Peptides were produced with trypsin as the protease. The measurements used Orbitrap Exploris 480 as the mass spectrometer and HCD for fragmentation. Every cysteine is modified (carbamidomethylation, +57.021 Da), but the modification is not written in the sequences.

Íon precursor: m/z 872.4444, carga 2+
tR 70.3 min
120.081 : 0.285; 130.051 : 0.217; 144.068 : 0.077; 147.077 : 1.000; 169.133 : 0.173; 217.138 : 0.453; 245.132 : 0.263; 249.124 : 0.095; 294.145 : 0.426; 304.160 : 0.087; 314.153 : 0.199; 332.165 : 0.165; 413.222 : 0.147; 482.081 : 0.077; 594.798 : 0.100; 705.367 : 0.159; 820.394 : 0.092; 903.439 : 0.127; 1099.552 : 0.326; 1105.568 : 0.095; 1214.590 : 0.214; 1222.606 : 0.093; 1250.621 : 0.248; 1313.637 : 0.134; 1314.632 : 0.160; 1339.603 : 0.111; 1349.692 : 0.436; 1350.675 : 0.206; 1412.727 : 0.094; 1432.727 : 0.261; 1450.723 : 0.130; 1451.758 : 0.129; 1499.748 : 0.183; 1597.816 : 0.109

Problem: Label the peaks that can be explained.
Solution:
120.081: immonium F
130.051: y(1)-17
147.077: y(1)
217.138: a(2)
245.132: b(2)
249.124: int. TF
294.145: y(2)
314.153: b(3)-18
332.165: b(3)
413.222: b(4)-18
1099.552: y(10)
1214.590: y(11)
1250.621: b(12)
1313.637: y(12)
1314.632: y(12) 13C
1349.692: b(13)
1412.727: y(13)
1432.727: b(14)-18
1450.723: b(14)
1499.748: y(14)
1597.816: b(15)

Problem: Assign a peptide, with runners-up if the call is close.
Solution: IMSVVDPNHSGLVTFQ (prob. 99%)